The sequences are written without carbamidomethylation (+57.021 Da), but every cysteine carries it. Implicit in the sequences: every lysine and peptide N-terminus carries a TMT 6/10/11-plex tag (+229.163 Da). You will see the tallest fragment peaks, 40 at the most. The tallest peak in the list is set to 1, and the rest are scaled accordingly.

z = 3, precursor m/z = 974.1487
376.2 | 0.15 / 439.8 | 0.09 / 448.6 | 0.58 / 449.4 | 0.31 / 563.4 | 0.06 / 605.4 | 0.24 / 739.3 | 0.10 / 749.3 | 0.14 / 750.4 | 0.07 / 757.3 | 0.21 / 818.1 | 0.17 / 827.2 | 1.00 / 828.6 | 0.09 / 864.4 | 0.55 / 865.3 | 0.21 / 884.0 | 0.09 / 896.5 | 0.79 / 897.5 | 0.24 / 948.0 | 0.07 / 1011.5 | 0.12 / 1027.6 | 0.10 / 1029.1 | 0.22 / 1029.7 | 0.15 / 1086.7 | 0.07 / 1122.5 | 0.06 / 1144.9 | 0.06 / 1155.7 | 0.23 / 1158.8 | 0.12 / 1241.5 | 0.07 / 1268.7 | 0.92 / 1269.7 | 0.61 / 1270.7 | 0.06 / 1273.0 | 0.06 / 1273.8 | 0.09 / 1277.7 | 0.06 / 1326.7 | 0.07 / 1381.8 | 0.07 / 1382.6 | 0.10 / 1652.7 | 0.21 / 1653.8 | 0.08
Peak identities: y1 = 376.2, y6 2+ = 448.6, b3 = 563.4, y3 = 605.4, b4 = 749.3, b4 isotope = 750.4, y12-H2O 2+ = 818.1, y12 2+ = 827.2, b5 = 864.4, b5 isotope = 865.3, y6 = 896.5, y6 isotope = 897.5, y7 = 1011.5, b6 = 1027.6, y16 2+ = 1029.1, y17 2+ = 1086.7, y8-H2O = 1122.5, b8 = 1155.7, b18 2+ = 1158.8, b9 = 1268.7, b9 isotope = 1269.7, b20 2+ = 1273.0, y9 = 1326.7, y12 = 1652.7, y12 isotope = 1653.8
Proposed sequence: GYIWN(deam)YGAIPQTWEDPGHNDK, confident
Modified residues: deamidation on N5 | Molecular formula: C129[13C]8H192N30[15N]2O39 | Calculated mass: 2919.4234 Da | Error: +0.3 ppm | Explained intensity: 81% | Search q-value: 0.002 | Stretches of unproven order: G1-I3, G7-A8, P10-T12, W13-E14, P16-H18, N19-D20

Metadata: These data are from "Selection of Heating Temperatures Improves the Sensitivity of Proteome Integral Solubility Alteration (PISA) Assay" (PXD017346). Organism: Homo sapiens. The sample: material: cell line lysate. The protease used was trypsin. Precursors were fragmented using CID; instrument: Orbitrap Fusion. The fragment scans are low resolution (about ±0.5 m/z).